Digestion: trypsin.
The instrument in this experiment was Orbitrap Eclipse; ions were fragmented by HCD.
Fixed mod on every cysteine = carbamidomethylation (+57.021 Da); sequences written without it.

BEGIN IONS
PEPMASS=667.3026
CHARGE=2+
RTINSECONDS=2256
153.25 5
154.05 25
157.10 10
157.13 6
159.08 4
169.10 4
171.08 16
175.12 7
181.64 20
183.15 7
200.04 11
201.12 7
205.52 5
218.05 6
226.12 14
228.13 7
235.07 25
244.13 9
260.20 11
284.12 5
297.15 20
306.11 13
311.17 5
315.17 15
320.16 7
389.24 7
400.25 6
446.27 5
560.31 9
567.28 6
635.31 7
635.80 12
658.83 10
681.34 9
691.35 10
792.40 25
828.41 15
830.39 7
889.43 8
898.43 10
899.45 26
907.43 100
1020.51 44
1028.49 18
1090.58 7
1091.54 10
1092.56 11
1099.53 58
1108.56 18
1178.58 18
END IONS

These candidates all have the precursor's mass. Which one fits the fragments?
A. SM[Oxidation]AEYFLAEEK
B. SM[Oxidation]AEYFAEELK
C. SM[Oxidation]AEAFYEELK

Option C.

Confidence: confident, 99%
Peak annotations:
b2-CH4SO: 171.08
b2: 235.07
y2: 260.20
b3: 306.11
y3: 389.24
y5: 681.34
y6: 828.41
y7: 899.45
y8: 1028.49
y9: 1099.53